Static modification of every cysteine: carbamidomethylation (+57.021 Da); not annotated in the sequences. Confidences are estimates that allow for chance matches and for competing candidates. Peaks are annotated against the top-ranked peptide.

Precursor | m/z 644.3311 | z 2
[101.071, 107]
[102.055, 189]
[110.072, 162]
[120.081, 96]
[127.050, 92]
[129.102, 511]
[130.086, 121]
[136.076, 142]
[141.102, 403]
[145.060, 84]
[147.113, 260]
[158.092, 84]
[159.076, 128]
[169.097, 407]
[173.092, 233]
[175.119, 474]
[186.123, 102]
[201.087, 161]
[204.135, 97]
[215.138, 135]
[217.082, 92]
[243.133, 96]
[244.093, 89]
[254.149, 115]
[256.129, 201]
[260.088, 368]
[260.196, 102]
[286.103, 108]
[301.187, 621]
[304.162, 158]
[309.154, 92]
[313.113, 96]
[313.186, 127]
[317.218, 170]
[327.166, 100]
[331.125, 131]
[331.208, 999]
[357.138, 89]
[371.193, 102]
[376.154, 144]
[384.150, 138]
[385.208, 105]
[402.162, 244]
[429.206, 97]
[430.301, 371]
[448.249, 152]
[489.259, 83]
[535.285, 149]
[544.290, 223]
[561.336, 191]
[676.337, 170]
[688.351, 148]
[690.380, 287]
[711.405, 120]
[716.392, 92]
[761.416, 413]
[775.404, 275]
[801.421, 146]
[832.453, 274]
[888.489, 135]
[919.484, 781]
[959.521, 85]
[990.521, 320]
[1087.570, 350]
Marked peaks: 175.119 y1 +R, 448.249 y4 +SSV, 561.336 y5 +L, 690.380 y6 +E, 761.416 y7 +A, 832.453 y8 +A, 919.484 y9 +S, 990.521 y10 +A, 1087.570 y11 +P, 544.290 y11²⁺, 201.087 b2 +AE, 158.092 y1-NH3, 535.285 y11-H2O²⁺, 173.092 a2, 256.129 int. PAS, 327.166 int. PASA, 385.208 int. AAEL, 102.055 imm E
Putative IDs:
#1 AEPASAAELSSVR [99%]
Chemical formula: C53H90N16O21 | Share of listed intensity explained: 35% | Bonds covered: 9 of 12 | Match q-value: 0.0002 | Source protein: Zinc finger protein 292 (ZNF292, O60281) | Residues: 2550-2562 | Species: Homo sapiens | Order taken from the database: A1-E2, S10-V12

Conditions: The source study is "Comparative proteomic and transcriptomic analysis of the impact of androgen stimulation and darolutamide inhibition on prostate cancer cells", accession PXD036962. The sample under study is from Homo sapiens. The sample: strain: VCaP; material: prostate cancer cell line. Peptides were generated by digestion with trypsin. Fragmentation: HCD; instrument: Q Exactive Plus.